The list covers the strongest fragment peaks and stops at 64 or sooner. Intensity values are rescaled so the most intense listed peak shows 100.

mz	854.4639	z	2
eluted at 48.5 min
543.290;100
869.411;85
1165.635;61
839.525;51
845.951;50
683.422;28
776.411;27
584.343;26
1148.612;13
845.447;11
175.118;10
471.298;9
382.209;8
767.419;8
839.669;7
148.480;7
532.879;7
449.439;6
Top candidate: LTGRDPNDVRPIQAR
Confidence: 0.90
Mods: none | Chemical formula: C71H122N26O23 | Cleavages seen: 4 of 14 | Protein: Pinin (PNN, Q9H307) | Species: Homo sapiens | Precursor neutral mass: 1706.913 Da | Order not fixed by the main ion series: L1-D5, P6-D8, V9-R10, P11-A14
What each peak is: y1 = 175.12; b5 = 543.29; y5 = 584.34; b14 2+ = 767.42; y7 = 839.53; prec-H2O 2+ = 845.45; prec-NH3 2+ = 845.95; b8 = 869.41; y10-NH3 = 1148.61; y10 = 1165.64

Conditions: The sample under study is from Homo sapiens. Tryptic digests of meningeal cells; about 3 µg peptides on an Ultimate 3000 RSLCnano with in-house C18 column and 140 min gradient, coupled to a Q Exactive HF; data-dependent top-16 acquisition, positive mode, HCD. Sample details: material: primary meningeal cells; extract: tryptic digest, total proteome. The protein sample was treated with trypsin for digestion. Acquisition was done on Q Exactive HF.